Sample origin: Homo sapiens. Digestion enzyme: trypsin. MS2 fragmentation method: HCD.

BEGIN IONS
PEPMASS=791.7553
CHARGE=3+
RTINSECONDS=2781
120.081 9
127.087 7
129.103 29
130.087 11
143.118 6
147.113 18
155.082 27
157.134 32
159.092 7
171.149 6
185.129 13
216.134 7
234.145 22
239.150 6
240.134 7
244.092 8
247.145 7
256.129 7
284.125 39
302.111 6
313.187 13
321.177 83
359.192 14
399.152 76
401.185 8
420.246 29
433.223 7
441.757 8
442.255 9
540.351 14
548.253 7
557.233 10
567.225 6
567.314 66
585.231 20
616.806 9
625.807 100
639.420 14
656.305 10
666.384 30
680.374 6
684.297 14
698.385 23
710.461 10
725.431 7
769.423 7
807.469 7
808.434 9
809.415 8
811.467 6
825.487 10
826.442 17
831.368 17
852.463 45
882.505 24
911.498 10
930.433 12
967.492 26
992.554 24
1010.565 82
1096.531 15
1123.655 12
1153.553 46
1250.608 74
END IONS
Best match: AIQKVVADGAGLPGEDWVFVSSK (0.99)
Mods: none
Mass error: +2.7 ppm
Explained intensity: 85%
Bond coverage: 19 of 22
Source protein: GDP-L-fucose synthase (GFUS, Q13630)
Location: 22-44
Taxon: Homo sapiens
Precursor neutral mass: 2372.244 Da
Stretches of unproven order: A1-I2, K4-V5, A10-G11
Annotated peaks: 625.81 is y11^2, 321.18 is y3, 1010.57 is b11, 399.15 is int. PGED, 1250.61 is y11, 567.31 is y5, 1153.55 is y10, 852.46 is y7, 284.13 is int. PGE, 157.13 is a2, 666.38 is y6, 420.25 is y4, 129.10 is y1-H2O, 155.08 is int. PG, 967.49 is y8, 882.51 is b9, 992.55 is b11-H2O, 234.15 is y2, 585.23 is int. PGEDW, 147.11 is y1, 1096.53 is y9, 639.42 is b6, 684.30 is int. PGEDWV, 540.35 is b5, 313.19 is b3, 185.13 is b2, 1123.66 is b12, 130.09 is y1-NH3, 710.46 is b7, 825.49 is b8, 120.08 is imm F, 616.81 is y11-H2O^2, 442.26 is b9^2 13C, 441.76 is b9^2, 401.19 is int. DWV, 244.09 is int. ADG, 807.47 is b8-H2O, 159.09 is imm W, 127.09 is int. PG-CO, 548.25 is int. DWVF, 433.22 is int. WVF, 216.13 is y2-H2O, 247.15 is int. VF